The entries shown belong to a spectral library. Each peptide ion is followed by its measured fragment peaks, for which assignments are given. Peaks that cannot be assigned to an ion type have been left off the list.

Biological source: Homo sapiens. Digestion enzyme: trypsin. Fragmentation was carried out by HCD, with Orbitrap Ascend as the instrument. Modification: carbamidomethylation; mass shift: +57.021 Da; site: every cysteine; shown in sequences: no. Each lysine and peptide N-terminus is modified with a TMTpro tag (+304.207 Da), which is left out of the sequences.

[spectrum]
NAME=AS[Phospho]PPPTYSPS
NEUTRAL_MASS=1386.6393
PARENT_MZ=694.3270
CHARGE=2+
136.076(23) <imm Y>
185.092(11) <y(2)-18>
203.102(100) <y(2)>
272.124(4) <y(3)-18>
290.134(16) <y(3)>
348.257(3) <a(1)>
376.251(7) <b(1)>
445.273(50) <b(2)-98>
459.225(6) <internal PPTY>
542.326(30) <b(3)-98>
543.250(5) <b(2)>
546.254(3) <internal PPTYS>
639.378(4) <b(4)-98>
640.302(3) <b(3)>
643.308(4) <internal PPPTYS>
737.352(2) <b(4)>
837.479(8) <b(6)-98>
845.404(2) <y(8)>
917.444(12) <b(6)-18>
935.453(2) <b(6)>
1000.541(8) <b(7)-98>
1080.509(4) <b(7)-18>
1087.573(15) <b(8)-98>
1167.541(7) <b(8)-18>
Match probability: 99%

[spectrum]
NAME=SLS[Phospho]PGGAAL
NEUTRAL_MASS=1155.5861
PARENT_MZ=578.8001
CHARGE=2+
203.139(43) <y(2)>
305.214(16) <whole tag>
392.247(13) <b(1)>
505.332(13) <b(2)>
574.351(100) <b(3)-98>
672.328(15) <b(3)>
728.426(17) <b(5)-98>
785.447(44) <b(6)-98>
855.430(8) <a(6)>
856.483(45) <b(7)-98>
883.425(22) <b(6)>
954.461(13) <b(7)>
Match probability: 99%